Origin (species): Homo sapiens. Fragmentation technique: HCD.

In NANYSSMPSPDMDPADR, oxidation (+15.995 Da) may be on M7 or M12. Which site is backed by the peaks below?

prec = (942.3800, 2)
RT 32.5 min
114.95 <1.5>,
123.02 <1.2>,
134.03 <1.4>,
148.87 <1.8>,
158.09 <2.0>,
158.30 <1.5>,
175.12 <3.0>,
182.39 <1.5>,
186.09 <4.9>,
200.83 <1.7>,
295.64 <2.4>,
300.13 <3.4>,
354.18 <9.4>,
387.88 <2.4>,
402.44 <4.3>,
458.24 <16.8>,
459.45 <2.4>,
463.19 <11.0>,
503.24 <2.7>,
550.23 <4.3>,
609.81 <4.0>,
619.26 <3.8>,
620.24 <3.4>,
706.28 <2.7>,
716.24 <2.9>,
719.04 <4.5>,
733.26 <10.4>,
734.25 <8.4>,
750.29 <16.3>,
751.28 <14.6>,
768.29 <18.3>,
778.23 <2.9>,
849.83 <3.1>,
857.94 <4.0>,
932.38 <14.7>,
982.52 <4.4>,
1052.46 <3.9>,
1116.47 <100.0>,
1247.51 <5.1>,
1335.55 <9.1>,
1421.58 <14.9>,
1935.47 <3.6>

Site: M12. Peptide: NANYSSMPSPDM[Oxidation]DPADR. A fit to b7 at 768.29, y8 at 932.38 and y10 at 1116.47 is obtained with M12 and not with M7.

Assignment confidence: 0.99
Peak identities:
| m/z | ion |
|---|---|
| 158.09 | a2 |
| 175.12 | y1 |
| 186.09 | b2 |
| 300.13 | b3 |
| 458.24 | y4 |
| 463.19 | b4 |
| 550.23 | b5 |
| 619.26 | b6-H2O |
| 620.24 | b6-NH3 |
| 750.29 | b7-H2O |
| 751.28 | b7-NH3 |
| 768.29 | b7 |
| 849.83 | y15^2+ |
| 932.38 | y8 |
| 1116.47 | y10 |
| 1247.51 | y11 |
| 1421.58 | y13 |